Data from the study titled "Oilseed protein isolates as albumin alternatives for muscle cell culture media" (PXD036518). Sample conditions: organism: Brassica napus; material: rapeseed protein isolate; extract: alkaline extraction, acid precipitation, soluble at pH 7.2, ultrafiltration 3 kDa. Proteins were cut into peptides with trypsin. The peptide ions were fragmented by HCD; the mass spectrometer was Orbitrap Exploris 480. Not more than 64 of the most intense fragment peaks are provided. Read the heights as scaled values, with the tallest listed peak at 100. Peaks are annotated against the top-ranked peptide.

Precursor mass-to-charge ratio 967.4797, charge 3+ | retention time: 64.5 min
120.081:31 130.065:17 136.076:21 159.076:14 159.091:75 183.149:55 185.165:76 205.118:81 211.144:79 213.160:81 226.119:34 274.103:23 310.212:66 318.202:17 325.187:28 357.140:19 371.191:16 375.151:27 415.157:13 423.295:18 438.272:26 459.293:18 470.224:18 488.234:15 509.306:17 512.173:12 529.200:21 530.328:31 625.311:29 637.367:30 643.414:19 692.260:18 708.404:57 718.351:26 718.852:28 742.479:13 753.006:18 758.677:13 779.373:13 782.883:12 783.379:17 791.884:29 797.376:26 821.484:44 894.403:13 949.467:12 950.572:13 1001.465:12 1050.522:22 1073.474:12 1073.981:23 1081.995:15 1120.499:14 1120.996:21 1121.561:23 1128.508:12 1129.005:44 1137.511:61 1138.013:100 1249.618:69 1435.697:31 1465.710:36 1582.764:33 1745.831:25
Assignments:
| m/z | ion |
|---|---|
| 120.081 | F immonium |
| 136.076 | Y immonium |
| 159.076 | b2 |
| 159.091 | W immonium |
| 183.149 | int(PL-CO) |
| 185.165 | int(LV-CO) |
| 205.118 | y2 |
| 211.144 | int(PL) |
| 213.160 | int(LV) |
| 226.119 | int(QP) |
| 274.103 | b3 |
| 310.212 | int(PLV) |
| 318.202 | y3 |
| 325.187 | int(PGVA) |
| 357.140 | b4-H2O |
| 375.151 | b4 |
| 415.157 | int(DGNQ) |
| 423.295 | int(PLVI) |
| 438.272 | int(QPLV) |
| 470.224 | b5-H2O |
| 488.234 | b5 |
| 625.311 | b13(2+) |
| 718.351 | b14(2+) |
| 718.852 | b14(2+) 13C |
| 779.373 | b8-H2O |
| 782.883 | b15-H2O(2+) |
| 783.379 | b15-NH3(2+) |
| 791.884 | b15(2+) |
| 797.376 | b8 |
| 1050.522 | b11 |
| 1121.561 | b12 |
| 1128.508 | b21-H2O(2+) |
| 1129.005 | b21-NH3(2+) |
| 1137.511 | b21(2+) |
| 1138.013 | b21(2+) 13C |
| 1249.618 | b13 |
| 1435.697 | b14 |
| 1582.764 | b15 |
| 1745.831 | b16 |
Leading candidate: TGDTIATHPGVAQWFYNDGNQPLVIVS
Assignment confidence: 0.99
Modifications: none
Share of listed intensity explained: 73%
Backbone bonds with an ion: 14 of 26
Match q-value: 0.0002
Neutral mass: 2899.417 Da
Peptide ends: one end was not made by the enzyme
Residues whose order the peaks leave open: T1-G2, A6-H8, P9-V11, N17-Q21, P22-V24, V26-S27